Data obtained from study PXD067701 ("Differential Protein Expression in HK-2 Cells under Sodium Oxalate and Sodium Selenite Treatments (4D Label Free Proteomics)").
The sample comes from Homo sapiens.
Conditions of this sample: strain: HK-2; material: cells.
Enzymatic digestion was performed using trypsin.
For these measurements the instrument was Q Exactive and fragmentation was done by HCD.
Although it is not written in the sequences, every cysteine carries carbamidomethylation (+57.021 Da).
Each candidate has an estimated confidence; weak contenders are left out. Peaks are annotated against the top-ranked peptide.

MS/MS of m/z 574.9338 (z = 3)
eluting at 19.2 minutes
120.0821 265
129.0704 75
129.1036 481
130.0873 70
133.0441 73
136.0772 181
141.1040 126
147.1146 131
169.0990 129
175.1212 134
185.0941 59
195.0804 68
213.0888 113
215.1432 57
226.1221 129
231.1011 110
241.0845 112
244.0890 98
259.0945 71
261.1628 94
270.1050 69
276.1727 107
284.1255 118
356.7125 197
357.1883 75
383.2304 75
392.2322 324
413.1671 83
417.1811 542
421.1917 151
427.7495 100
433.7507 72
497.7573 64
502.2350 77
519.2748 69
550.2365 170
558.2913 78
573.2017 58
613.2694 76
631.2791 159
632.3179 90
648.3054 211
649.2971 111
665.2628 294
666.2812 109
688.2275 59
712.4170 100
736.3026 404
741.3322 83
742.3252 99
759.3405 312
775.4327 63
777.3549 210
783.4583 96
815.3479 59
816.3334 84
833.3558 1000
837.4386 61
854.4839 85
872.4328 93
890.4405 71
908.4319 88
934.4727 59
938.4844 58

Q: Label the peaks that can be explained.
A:
- 147.1146: y1 +K
- 421.1917: y3 +CN
- 550.2365: y4 +E
- 665.2628: y5 +D
- 736.3026: y6 +A
- 833.3558: y7 +P
- 417.1811: y7²⁺
- 259.0945: b2 +EE
- 649.2971: b5 +FKD
- 777.3549: b6 +Q
- 890.4405: b7 +L
- 129.1036: y1-H2O
- 130.0873: y1-NH3
- 815.3479: y7-H2O
- 816.3334: y7-NH3
- 241.0845: b2-H2O
- 631.2791: b5-H2O
- 759.3405: b6-H2O
- 872.4328: b7-H2O
- 231.1011: a2
- 141.1040: internal PA-CO
- 169.0990: internal PA
- 276.1727: internal FK
- 284.1255: internal PAD
- 573.2017: internal PADEC
- 120.0821: imm. F
- 133.0441: imm. C(cam)

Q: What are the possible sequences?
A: EEFKDQLPADECNK
Match confidence: high, 99%

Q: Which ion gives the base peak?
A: At m/z 833.3558: y7, corresponding to the last 7 residues (PADECNK), charge 1+.